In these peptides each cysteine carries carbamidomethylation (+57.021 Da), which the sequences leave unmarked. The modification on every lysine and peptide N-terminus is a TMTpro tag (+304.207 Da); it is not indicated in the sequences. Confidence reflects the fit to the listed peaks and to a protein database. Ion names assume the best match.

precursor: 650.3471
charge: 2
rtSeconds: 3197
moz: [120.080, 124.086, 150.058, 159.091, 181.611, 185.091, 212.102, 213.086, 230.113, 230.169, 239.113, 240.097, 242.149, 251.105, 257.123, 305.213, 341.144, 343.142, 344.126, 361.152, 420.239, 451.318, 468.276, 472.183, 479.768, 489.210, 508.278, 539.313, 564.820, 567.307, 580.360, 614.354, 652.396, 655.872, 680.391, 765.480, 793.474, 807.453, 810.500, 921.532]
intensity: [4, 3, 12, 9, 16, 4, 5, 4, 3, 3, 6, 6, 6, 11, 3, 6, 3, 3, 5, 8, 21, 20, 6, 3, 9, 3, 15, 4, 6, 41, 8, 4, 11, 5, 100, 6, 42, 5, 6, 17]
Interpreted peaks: 150.058 = y1, 251.105 = y2, 420.239 = b1, 567.307 = b2, 680.391 = b3, 793.474 = b4, 921.532 = b5, 361.152 = y3-H2O, 489.210 = y4-H2O, 539.313 = a2, 652.396 = a3, 765.480 = a4, 212.102 = int. QT-H2O, 230.113 = int. QT, 242.149 = int. LQ, 257.123 = int. QQ, 120.080 = F immonium, 305.213 = whole tag
Likeliest peptide: DFLLQQTM
Chance of being right: 99%
Competing matches: nothing close
Precursor error: -5.3 ppm
Matched intensity: 67%
Cleavages seen: 7 of 7
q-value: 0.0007
Protein: Lactoylglutathione lyase (GLO1, Q04760)
Residues: 29-36
Cleavage: one end was not made by the enzyme
Order not shown by the fragments: none

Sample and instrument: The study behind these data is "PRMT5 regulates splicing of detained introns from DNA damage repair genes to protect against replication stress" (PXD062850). Sample from Homo sapiens. Sample details: material: Merkel cell carcinoma cells. The protease used was trypsin. The peptide ions were fragmented by HCD; the mass spectrometer was Orbitrap Eclipse.